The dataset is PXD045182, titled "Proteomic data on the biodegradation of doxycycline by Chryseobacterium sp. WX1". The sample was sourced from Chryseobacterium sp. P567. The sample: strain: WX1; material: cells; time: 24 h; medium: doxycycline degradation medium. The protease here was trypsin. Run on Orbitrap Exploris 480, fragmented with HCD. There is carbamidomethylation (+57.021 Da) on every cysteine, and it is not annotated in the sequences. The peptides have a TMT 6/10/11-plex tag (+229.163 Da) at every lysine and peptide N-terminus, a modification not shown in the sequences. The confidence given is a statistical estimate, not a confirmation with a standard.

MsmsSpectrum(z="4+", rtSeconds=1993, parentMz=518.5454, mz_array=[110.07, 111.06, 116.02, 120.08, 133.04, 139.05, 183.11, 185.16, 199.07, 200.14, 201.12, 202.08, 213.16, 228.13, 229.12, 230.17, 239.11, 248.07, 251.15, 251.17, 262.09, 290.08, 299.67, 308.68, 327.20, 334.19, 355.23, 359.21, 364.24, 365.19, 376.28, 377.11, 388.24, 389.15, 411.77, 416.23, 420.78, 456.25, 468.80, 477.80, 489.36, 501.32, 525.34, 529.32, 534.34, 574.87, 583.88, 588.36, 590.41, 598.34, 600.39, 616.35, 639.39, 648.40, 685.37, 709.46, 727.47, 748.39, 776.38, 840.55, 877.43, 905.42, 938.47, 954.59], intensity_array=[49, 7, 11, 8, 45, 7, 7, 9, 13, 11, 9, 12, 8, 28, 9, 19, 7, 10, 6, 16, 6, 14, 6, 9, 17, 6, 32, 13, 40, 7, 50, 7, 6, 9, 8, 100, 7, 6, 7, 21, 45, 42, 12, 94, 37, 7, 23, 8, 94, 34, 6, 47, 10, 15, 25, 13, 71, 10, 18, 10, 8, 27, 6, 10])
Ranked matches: {"EGISCEVINIHTIK": "confident"}
Elemental formula: C85[13C]8H157N21[15N]2O27S
Explained intensity: 90%
Bonds covered: 13 of 13
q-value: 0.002
Ion assignments: 110.07 H immonium, 133.04 C(cam) immonium, 183.11 int IS-H2O, 185.16 int VI-CO, 200.14 int IN-CO, 201.12 int IS, 213.16 int VI, 228.13 int IN, 229.12 int EV, 230.17 whole tag, 239.11 int HT, 248.07 int SC, 251.15 int IH, 262.09 int CE-CO, 290.08 int CE, 327.20 int VIN, 355.23 y4-H2O++, 359.21 b1, 364.24 y4++, 365.19 int NIH, 376.28 y1, 377.11 int SCE, 388.24 a2, 389.15 int CEV, 411.77 y5-H2O++, 416.23 b2, 420.78 y5++, 456.25 int EVIN, 468.80 y6-H2O++, 477.80 y6++, 489.36 y2, 501.32 a3, 525.34 y7-H2O++, 529.32 b3, 534.34 y7++, 574.87 y8-H2O++, 583.88 y8++, 588.36 a4, 590.41 y3, 598.34 b4-H2O, 616.35 b4, 639.39 y9-H2O++, 648.40 y9++, 709.46 y4-H2O, 727.47 y4, 748.39 a5, 776.38 b5, 840.55 y5, 877.43 a6, 905.42 b6, 954.59 y6